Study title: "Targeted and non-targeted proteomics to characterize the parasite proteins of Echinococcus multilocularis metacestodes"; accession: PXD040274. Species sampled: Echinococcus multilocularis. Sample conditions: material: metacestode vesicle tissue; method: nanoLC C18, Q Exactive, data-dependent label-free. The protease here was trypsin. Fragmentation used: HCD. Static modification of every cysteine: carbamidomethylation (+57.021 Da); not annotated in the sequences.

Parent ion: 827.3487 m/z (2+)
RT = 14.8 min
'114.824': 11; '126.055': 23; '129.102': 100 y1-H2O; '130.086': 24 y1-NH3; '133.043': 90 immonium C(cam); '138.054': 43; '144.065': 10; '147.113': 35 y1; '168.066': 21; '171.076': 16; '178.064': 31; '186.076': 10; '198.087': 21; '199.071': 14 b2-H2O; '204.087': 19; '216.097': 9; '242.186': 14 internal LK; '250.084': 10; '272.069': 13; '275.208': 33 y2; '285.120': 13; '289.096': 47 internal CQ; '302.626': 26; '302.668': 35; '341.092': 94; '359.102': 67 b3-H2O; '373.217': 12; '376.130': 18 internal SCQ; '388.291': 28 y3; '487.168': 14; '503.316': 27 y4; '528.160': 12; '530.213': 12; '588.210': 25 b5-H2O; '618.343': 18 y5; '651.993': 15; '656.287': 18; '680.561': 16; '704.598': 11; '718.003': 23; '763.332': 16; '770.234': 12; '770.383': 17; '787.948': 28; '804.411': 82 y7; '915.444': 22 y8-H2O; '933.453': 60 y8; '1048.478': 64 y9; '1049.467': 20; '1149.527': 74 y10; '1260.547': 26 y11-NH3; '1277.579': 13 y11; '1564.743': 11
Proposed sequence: ESCQTDEGEDDLKK
Estimated confidence: 0.99
Modifications: only the fixed ones | Monoisotopic mass: 1652.6836 Da | Mass error: -0.4 ppm | Share of listed intensity explained: 58% | From protein: Cop9 signalosome complex subunit 2 (EmuJ_000119600, A0A087VZ03) | Location: 179-192 | Measured neutral mass: 1652.683 Da | Stretches of unproven order: E1-C3, G8-E9